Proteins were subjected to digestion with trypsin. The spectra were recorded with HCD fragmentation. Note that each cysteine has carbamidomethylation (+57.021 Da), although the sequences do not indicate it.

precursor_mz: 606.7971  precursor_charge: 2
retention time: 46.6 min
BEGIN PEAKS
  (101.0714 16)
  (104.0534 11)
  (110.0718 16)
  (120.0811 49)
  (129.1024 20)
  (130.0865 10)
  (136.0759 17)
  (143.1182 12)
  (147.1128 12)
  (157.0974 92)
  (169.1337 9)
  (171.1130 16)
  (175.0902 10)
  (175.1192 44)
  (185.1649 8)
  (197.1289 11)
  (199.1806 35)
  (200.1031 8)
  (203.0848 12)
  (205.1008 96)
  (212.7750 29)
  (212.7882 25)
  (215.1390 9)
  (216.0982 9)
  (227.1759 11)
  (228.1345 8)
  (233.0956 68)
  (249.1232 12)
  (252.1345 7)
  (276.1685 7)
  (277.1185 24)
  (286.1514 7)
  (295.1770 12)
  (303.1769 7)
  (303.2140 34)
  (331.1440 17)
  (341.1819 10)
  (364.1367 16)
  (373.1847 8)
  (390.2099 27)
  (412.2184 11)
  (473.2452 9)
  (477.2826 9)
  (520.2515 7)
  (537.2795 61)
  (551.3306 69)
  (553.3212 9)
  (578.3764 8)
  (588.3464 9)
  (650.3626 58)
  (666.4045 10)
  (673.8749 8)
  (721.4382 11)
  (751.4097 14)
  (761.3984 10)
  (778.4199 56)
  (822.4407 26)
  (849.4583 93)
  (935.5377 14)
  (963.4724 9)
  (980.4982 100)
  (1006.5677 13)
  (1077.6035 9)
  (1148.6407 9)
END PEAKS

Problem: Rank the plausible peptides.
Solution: TMMAQIFSQR
Match probability: 99%
Next best: none found

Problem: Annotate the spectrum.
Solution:
m/z 101.07: Q immonium
m/z 104.05: M immonium
m/z 120.08: F immonium
m/z 175.09: int. MA-CO
m/z 175.12: y1
m/z 200.10: int. AQ
m/z 203.08: int. MA
m/z 205.10: a2
m/z 216.10: int. SQ
m/z 233.10: b2
m/z 286.15: y2-NH3
m/z 303.18: y2
m/z 331.14: int. MAQ
m/z 364.14: b3
m/z 373.18: y3-NH3
m/z 390.21: y3
m/z 520.25: y4-NH3
m/z 537.28: y4
m/z 650.36: y5
m/z 761.40: y6-NH3
m/z 778.42: y6
m/z 849.46: y7
m/z 963.47: y8-NH3
m/z 980.50: y8

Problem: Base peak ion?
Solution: The peak at m/z 980.4982 is y8: the last 8 residues (MAQIFSQR), charge 1+.

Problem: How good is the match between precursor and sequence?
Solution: m/z (calc) = 606.7968; error = +0.5 ppm.